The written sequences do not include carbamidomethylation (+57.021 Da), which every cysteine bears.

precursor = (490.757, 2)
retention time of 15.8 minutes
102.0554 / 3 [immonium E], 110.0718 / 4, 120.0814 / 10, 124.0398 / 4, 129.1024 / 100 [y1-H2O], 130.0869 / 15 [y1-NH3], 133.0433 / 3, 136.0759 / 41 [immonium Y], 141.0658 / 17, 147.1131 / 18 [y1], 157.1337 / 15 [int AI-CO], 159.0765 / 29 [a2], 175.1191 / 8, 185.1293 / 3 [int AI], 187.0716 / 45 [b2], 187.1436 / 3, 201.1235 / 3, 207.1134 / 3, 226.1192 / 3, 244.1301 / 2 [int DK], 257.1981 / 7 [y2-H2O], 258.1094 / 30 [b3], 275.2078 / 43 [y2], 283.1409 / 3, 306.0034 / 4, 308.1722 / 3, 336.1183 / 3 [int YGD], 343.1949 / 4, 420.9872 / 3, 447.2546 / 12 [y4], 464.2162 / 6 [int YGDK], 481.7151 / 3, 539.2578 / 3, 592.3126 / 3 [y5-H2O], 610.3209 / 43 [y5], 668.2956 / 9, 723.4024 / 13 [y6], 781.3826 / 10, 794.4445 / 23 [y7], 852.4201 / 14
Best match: GEAIYGDKK, probability 0.99
Modifications: none; Chemical formula: C43H69N11O15; Share of listed intensity explained: 80%; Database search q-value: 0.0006; Organism: Clostridioides difficile

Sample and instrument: The biological source of the sample is Clostridioides difficile 630. The sample: strain: 630; material: spores; extract: total spore proteins, urea 8 M. The protease here was trypsin. Run on Q Exactive HF, fragmented with HCD.